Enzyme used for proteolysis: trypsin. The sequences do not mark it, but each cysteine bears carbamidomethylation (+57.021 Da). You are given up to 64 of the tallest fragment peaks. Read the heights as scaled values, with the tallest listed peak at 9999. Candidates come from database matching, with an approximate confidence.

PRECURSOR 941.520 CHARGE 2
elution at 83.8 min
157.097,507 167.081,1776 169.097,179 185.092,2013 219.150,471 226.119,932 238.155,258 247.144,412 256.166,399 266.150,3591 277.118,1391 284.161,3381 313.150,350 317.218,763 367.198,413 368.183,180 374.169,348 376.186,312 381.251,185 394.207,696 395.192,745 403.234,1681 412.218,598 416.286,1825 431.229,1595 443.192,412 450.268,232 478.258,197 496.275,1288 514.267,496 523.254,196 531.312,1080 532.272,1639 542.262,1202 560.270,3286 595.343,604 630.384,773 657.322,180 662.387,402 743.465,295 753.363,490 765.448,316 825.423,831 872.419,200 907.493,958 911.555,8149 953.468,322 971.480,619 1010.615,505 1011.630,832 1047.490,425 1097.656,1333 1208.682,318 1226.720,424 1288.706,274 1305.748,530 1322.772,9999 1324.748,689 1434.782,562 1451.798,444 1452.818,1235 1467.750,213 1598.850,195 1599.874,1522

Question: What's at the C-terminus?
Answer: The residue is lysine (K).

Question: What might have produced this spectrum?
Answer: PSVFEPQSVPALVDVGLK (confidence 0.99)

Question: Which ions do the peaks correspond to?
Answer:
ion	m/z
y3	317.218
y4	416.286
y5	531.312
y6	630.384
y7	743.465
y9	911.555
y10	1010.615
y11	1097.656
y13	1322.772
y14	1451.798
b2	185.092
b3	284.161
b4	431.229
b5	560.270
b6	657.322
b8	872.419
b9	971.480
y12-NH3	1208.682
y13-NH3	1305.748
y14-NH3	1434.782
b2-H2O	167.081
b3-H2O	266.150
b5-H2O	542.262
b9-H2O	953.468
a2	157.097
a3	256.166
a4	403.234
a5	532.272
internal-PA	169.097
internal-VF-CO	219.150
internal-PQ	226.119
internal-VF	247.144
internal-FE	277.118
internal-PQS	313.150
internal-FEP	374.169
internal-VFE	376.186
internal-VPAL	381.251
internal-PQSV	412.218
internal-PALVD	496.275
internal-PALVDV	595.343

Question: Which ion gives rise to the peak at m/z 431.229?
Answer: The peak at m/z 431.229 is assigned to b4, which represents the first 4 residues (PSVF), charge 1+.

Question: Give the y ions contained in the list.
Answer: y3, y4, y5, y6, y7, y9, y10, y11, y13 and y14.